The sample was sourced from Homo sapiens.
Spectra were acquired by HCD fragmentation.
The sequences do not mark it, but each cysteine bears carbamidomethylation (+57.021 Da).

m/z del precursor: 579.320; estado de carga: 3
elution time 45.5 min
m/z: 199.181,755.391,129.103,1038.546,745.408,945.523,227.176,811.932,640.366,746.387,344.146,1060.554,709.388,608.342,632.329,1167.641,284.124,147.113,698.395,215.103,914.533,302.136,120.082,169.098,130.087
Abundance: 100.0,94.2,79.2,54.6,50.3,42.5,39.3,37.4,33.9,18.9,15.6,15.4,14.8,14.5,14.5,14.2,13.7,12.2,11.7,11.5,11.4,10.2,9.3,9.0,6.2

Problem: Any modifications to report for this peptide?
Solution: Modifications to report: none.

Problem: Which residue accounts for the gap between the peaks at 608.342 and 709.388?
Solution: The gap amounts to 101.046; the matching residue is threonine (T) at residue mass 101.048.

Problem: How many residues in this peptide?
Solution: Its length is 15 residues.

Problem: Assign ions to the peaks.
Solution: 147.113 = y1, 608.342 = y5, 709.388 = y6, 1038.546 = y9, 640.366 = y11++, 755.391 = y13++, 811.932 = y14++, 227.176 = b2, 129.103 = y1-H2O, 130.087 = y1-NH3, 746.387 = y13-H2O++, 1167.641 = b11-H2O, 199.181 = a2, 344.146 = internal LDD, 120.082 = F immonium

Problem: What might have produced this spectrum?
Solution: LLDDLKSELTGKFEK (0.99)
Likely interfering peptide: VDSLLENLEK (2+), giving 215.103 = b2, 302.136 = b3, 632.329 = y5, 745.408 = y6, 945.523 = y8, 1060.554 = y9